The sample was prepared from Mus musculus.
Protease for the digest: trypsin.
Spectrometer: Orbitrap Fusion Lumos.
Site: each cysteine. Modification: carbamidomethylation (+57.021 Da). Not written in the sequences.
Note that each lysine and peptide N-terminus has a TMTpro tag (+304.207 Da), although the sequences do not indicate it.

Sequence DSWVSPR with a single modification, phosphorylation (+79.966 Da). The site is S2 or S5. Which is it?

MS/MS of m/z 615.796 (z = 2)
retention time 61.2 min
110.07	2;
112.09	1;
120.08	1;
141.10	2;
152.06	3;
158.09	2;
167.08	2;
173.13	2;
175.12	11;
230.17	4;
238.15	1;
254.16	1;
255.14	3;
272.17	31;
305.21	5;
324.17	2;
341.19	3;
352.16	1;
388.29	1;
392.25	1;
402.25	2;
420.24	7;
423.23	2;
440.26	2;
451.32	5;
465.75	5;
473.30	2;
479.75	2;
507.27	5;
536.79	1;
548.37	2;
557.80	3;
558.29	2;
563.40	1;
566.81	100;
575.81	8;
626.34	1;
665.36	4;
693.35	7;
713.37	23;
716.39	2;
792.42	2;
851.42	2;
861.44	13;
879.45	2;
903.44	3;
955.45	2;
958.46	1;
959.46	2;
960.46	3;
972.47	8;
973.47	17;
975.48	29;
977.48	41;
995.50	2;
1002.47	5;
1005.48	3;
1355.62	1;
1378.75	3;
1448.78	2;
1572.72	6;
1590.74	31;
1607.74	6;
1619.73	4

The modified site is S5, giving DSWVS(ph)PR. The signal assigned to b2 at 507.27, b3 at 693.35 and b4 at 792.42 is compatible with S5 and not with S2.

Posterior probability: 99%
Peak annotations: 175.12 y1, 272.17 y2, 420.24 b1, 507.27 b2, 693.35 b3, 792.42 b4, 158.09 y1-NH3, 254.16 y2-H2O, 255.14 y2-NH3, 341.19 y3-H3PO4, 440.26 y4-H3PO4, 626.34 y5-H3PO4, 713.37 y6-H3PO4, 861.44 b5-H3PO4, 392.25 a1, 665.36 a3, 566.81 prec-H3PO4++, 112.09 R-NH3 immonium, 305.21 whole tag